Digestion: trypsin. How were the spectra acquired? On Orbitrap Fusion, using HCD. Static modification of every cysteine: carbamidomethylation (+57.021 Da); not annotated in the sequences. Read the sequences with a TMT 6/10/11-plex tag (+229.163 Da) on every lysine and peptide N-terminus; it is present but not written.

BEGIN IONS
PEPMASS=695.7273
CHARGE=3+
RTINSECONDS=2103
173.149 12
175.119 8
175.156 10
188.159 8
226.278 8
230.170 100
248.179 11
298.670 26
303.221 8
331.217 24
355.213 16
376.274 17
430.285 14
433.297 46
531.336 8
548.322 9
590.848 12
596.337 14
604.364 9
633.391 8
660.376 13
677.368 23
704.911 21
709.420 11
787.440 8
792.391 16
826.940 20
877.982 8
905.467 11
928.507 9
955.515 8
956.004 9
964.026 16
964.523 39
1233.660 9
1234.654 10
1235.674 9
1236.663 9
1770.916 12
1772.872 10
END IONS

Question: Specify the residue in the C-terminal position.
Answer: It is lysine (K).

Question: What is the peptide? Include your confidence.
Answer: TVTEYKIDEDGK (near certain)

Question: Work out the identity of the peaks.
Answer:
230.170,intact tag
303.221,a1
331.217,b1
376.274,y1
430.285,b2
433.297,y2
531.336,b3
548.322,y3
590.848,b6 2+
660.376,b4
677.368,y4
704.911,b8 2+
792.391,y5
826.940,b10 2+
877.982,y11 2+
905.467,y6

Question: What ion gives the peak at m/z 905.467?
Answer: It is y6 at m/z 905.467: the last 6 residues (IDEDGK), charge 1+.